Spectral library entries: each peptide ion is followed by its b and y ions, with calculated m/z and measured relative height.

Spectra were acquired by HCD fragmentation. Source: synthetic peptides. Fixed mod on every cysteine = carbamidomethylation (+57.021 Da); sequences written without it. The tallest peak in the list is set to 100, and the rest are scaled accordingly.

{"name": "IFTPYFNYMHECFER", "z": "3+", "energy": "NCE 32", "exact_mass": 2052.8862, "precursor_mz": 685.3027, "peaks": [
  {"Mz": 175.119, "rel_int": 18, "ann": "y1"},
  {"Mz": 261.160, "rel_int": 68, "ann": "b2"},
  {"Mz": 304.162, "rel_int": 1, "ann": "y2"},
  {"Mz": 362.207, "rel_int": 14, "ann": "b3"},
  {"Mz": 439.185, "rel_int": 15, "ann": "y6^2"},
  {"Mz": 451.230, "rel_int": 6, "ann": "y3"},
  {"Mz": 504.705, "rel_int": 8, "ann": "y7^2"},
  {"Mz": 586.237, "rel_int": 8, "ann": "y8^2"},
  {"Mz": 611.261, "rel_int": 24, "ann": "y4"},
  {"Mz": 643.258, "rel_int": 19, "ann": "y9^2"},
  {"Mz": 716.792, "rel_int": 79, "ann": "y10^2"},
  {"Mz": 740.303, "rel_int": 38, "ann": "y5"},
  {"Mz": 798.324, "rel_int": 61, "ann": "y11^2"},
  {"Mz": 846.850, "rel_int": 100, "ann": "y12^2"},
  {"Mz": 877.362, "rel_int": 64, "ann": "y6"},
  {"Mz": 897.374, "rel_int": 35, "ann": "y13^2"},
  {"Mz": 970.908, "rel_int": 3, "ann": "y14^2"},
  {"Mz": 1008.403, "rel_int": 49, "ann": "y7"},
  {"Mz": 1171.466, "rel_int": 30, "ann": "y8"},
  {"Mz": 1285.509, "rel_int": 31, "ann": "y9"},
  {"Mz": 1432.577, "rel_int": 21, "ann": "y10"},
  {"Mz": 1595.641, "rel_int": 5, "ann": "y11"}
]}

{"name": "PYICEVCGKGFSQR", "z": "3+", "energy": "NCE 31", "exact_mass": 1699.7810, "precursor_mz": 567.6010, "peaks": [
  {"Mz": 175.119, "rel_int": 6, "ann": "y1"},
  {"Mz": 261.123, "rel_int": 40, "ann": "b2"},
  {"Mz": 303.178, "rel_int": 1, "ann": "y2"},
  {"Mz": 361.701, "rel_int": 2, "ann": "y6^2"},
  {"Mz": 374.207, "rel_int": 7, "ann": "b3"},
  {"Mz": 390.210, "rel_int": 10, "ann": "y3"},
  {"Mz": 470.227, "rel_int": 12, "ann": "y8^2"},
  {"Mz": 519.761, "rel_int": 13, "ann": "y9^2"},
  {"Mz": 534.238, "rel_int": 3, "ann": "b4"},
  {"Mz": 537.278, "rel_int": 6, "ann": "y4"},
  {"Mz": 584.282, "rel_int": 12, "ann": "y10^2"},
  {"Mz": 594.299, "rel_int": 39, "ann": "y5"},
  {"Mz": 663.281, "rel_int": 8, "ann": "b5"},
  {"Mz": 664.298, "rel_int": 91, "ann": "y11^2"},
  {"Mz": 720.840, "rel_int": 100, "ann": "y12^2"},
  {"Mz": 722.394, "rel_int": 5, "ann": "y6"},
  {"Mz": 762.349, "rel_int": 4, "ann": "b6"},
  {"Mz": 779.416, "rel_int": 23, "ann": "y7"},
  {"Mz": 802.371, "rel_int": 61, "ann": "y13^2"},
  {"Mz": 939.447, "rel_int": 30, "ann": "y8"},
  {"Mz": 1038.515, "rel_int": 12, "ann": "y9"},
  {"Mz": 1167.557, "rel_int": 10, "ann": "y10"},
  {"Mz": 1327.588, "rel_int": 5, "ann": "y11"}
]}

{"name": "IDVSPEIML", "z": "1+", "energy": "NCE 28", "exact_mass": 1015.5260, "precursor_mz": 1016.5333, "peaks": [
  {"Mz": 229.118, "rel_int": 4, "ann": "b2"},
  {"Mz": 263.142, "rel_int": 3, "ann": "y2"},
  {"Mz": 328.187, "rel_int": 7, "ann": "b3"},
  {"Mz": 376.226, "rel_int": 9, "ann": "y3"},
  {"Mz": 415.219, "rel_int": 19, "ann": "b4"},
  {"Mz": 505.269, "rel_int": 1, "ann": "y4"},
  {"Mz": 512.271, "rel_int": 4, "ann": "b5"},
  {"Mz": 602.322, "rel_int": 100, "ann": "y5"},
  {"Mz": 641.314, "rel_int": 41, "ann": "b6"},
  {"Mz": 689.354, "rel_int": 12, "ann": "y6"},
  {"Mz": 754.398, "rel_int": 30, "ann": "b7"},
  {"Mz": 885.439, "rel_int": 12, "ann": "b8"}
]}

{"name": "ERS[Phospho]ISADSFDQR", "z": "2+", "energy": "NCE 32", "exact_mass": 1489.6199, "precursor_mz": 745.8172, "peaks": [
  {"Mz": 175.119, "rel_int": 9, "ann": "y1"},
  {"Mz": 286.151, "rel_int": 15, "ann": "b2"},
  {"Mz": 303.178, "rel_int": 100, "ann": "y2"},
  {"Mz": 418.204, "rel_int": 2, "ann": "y3"},
  {"Mz": 453.149, "rel_int": 3, "ann": "b3"},
  {"Mz": 565.273, "rel_int": 2, "ann": "y4"},
  {"Mz": 652.305, "rel_int": 30, "ann": "y5"},
  {"Mz": 681.296, "rel_int": 2, "ann": "y11^2"},
  {"Mz": 767.332, "rel_int": 7, "ann": "y6"},
  {"Mz": 838.369, "rel_int": 7, "ann": "y7"},
  {"Mz": 839.329, "rel_int": 4, "ann": "b7"},
  {"Mz": 925.401, "rel_int": 19, "ann": "y8"},
  {"Mz": 1038.485, "rel_int": 9, "ann": "y9"},
  {"Mz": 1188.457, "rel_int": 5, "ann": "b10"}
]}

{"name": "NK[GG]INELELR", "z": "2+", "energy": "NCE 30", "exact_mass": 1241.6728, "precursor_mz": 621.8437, "peaks": [
  {"Mz": 175.119, "rel_int": 19, "ann": "y1"},
  {"Mz": 288.203, "rel_int": 20, "ann": "y2"},
  {"Mz": 357.188, "rel_int": 39, "ann": "b2"},
  {"Mz": 417.246, "rel_int": 11, "ann": "y3"},
  {"Mz": 470.272, "rel_int": 24, "ann": "b3"},
  {"Mz": 530.330, "rel_int": 17, "ann": "y4"},
  {"Mz": 564.822, "rel_int": 30, "ann": "y8^2"},
  {"Mz": 659.372, "rel_int": 13, "ann": "y5"},
  {"Mz": 713.358, "rel_int": 3, "ann": "b5"},
  {"Mz": 773.415, "rel_int": 100, "ann": "y6"},
  {"Mz": 826.442, "rel_int": 3, "ann": "b6"},
  {"Mz": 886.499, "rel_int": 91, "ann": "y7"},
  {"Mz": 955.484, "rel_int": 3, "ann": "b7"}
]}